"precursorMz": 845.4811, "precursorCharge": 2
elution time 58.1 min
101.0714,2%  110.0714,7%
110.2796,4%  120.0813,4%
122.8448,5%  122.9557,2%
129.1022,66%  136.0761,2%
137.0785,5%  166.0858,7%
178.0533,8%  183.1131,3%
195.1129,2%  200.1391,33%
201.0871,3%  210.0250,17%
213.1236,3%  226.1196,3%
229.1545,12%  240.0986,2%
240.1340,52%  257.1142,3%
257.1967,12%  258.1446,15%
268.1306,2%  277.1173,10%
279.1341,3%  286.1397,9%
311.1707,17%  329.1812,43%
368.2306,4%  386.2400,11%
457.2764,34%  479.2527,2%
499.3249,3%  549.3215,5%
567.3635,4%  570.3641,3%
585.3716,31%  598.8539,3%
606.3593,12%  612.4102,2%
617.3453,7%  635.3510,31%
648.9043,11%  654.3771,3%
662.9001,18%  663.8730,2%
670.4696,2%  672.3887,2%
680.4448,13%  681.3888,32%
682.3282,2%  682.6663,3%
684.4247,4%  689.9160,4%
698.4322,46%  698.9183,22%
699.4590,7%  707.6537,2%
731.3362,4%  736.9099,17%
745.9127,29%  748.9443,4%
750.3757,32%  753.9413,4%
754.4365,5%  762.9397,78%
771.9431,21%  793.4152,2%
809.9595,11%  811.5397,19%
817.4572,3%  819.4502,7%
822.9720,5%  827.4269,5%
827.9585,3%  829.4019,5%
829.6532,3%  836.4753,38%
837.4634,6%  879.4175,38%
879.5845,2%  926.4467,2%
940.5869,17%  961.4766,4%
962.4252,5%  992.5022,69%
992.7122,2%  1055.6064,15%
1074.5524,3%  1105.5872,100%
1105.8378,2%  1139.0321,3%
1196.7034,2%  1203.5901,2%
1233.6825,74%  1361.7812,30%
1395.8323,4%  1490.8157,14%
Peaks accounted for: y9 (1105.5872), b13^2+ (762.9397), y10 (1233.6825), y8 (992.5022), KE-18 internal (240.1340), b3 (329.1812), y7 (879.4175), p-18^2+ (836.4753), b4 (457.2764), b2 (200.1391), y6 (750.3757), y11^2+ (681.3888), y5 (635.3510), b5 (585.3716), y11 (1361.7812), y12^2+ (745.9127), b7 (811.5397), b11^2+ (662.9001), b3-18 (311.1707), b8 (940.5869), y12-18^2+ (736.9099), b9 (1055.6064), KE internal (258.1446), y12 (1490.8157), b6-18 (680.4448), KK internal (257.1967), b10^2+ (606.3593), KEK internal (386.2400), y13^2+ (809.9595), y2-18 (277.1173), y1 (166.0858), y10^2+ (617.3453), b13-18^2+ isotope (754.4365), immonium F (120.0813), b5-18 (567.3635), b13-18^2+ (753.9413), b12 (1395.8323), KEK-18 internal (368.2306), b2-17 (183.1131), AE internal (201.0871), EKKL internal (499.3249), y11-18^2+ (672.3887), y4 (479.2527)
ID: AKEKKLLEDRIAEF (0.99)
PTMs: none
Chemical formula: C76H128N20O23
Calculated mass: 1688.9461 Da
Precursor mass error: +0.9 ppm
Matched intensity: 73%
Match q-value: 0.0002
Protein match: Myosin-9 (MYH9, P35579)
Organism: Homo sapiens

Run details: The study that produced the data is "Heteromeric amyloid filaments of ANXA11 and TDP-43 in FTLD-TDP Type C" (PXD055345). The sample comes from Homo sapiens. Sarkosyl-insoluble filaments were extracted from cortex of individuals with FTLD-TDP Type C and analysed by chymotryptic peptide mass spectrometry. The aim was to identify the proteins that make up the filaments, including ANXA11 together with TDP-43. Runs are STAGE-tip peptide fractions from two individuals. Sample conditions: material: prefrontal cortex, sarkosyl-insoluble filament extract; clinical group: FTLD-TDP type C; extract: sarkosyl-insoluble, chymotrypsin digest; fraction: 3. Proteins were subjected to digestion with chymotrypsin. Setup: Q Exactive Plus, HCD.